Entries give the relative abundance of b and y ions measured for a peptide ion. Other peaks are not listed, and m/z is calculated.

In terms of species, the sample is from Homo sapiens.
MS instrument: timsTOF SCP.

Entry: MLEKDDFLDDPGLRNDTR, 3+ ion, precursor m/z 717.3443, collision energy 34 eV
276.167: 70 "y2"
374.174: 43 "b3"
464.752: 100 "y8 2+"
579.779: 54 "y10 2+"
617.296: 24 "b5"
732.323: 31 "b6"
824.882: 9 "y14 2+"
879.392: 21 "b7"
888.929: 37 "y15 2+"
928.496: 35 "y8"
937.933: 33 "b16 2+"
1009.993: 40 "y17 2+"

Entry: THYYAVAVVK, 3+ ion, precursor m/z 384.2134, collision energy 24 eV
239.114: 39 "b2"
246.181: 35 "y2"
318.642: 69 "b5 2+"
345.250: 52 "y3"
402.177: 73 "b3"
416.287: 100 "y4"
515.355: 54 "y5"
565.241: 60 "b4"
586.392: 50 "y6"
636.278: 48 "b5"
735.346: 36 "b6"
806.383: 54 "b7"

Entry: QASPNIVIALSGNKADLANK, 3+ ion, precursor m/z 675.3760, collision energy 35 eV
287.135: 75 "b3"
332.193: 37 "y3"
380.222: 93 "y7 2+"
465.754: 81 "y9 2+"
601.330: 61 "y12 2+"
611.315: 39 "b6"
631.341: 74 "y6"
657.872: 66 "y13 2+"
707.407: 100 "y14 2+"
710.383: 66 "b7"
763.949: 8 "y15 2+"
823.467: 38 "b8"
913.013: 66 "y18 2+"
948.531: 77 "y19 2+"
1017.532: 20 "y10"
1130.616: 62 "y11"

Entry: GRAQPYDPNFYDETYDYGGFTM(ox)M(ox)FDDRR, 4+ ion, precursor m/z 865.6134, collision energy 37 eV
394.688: 100 "b7 2+"
413.226: 68 "b4"
500.236: 28 "b9 2+"
573.770: 53 "b10 2+"
655.302: 93 "b11 2+"
673.342: 54 "b6"
712.815: 59 "b12 2+"
764.321: 95 "y12 2+"
788.369: 47 "b7"
821.835: 55 "y13 2+"
903.367: 59 "y14 2+"
999.464: 47 "b9"
1146.533: 44 "b10"
1229.517: 38 "b21 2+"

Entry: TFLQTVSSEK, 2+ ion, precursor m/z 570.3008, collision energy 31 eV
249.123: 61 "b2"
276.155: 29 "y2"
362.207: 21 "b3"
363.187: 74 "y3"
450.219: 26 "y4"
490.266: 13 "b4"
549.288: 37 "y5"
591.314: 14 "b5"
650.336: 100 "y6"
690.382: 24 "b6"
778.394: 59 "y7"
891.478: 52 "y8"
1038.547: 13 "y9"

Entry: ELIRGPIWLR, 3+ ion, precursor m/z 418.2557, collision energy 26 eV
449.275: 100 "y7 2+"
474.282: 88 "y3"
505.817: 55 "y8 2+"
569.341: 81 "b5"
587.366: 83 "y4"
741.441: 45 "y6"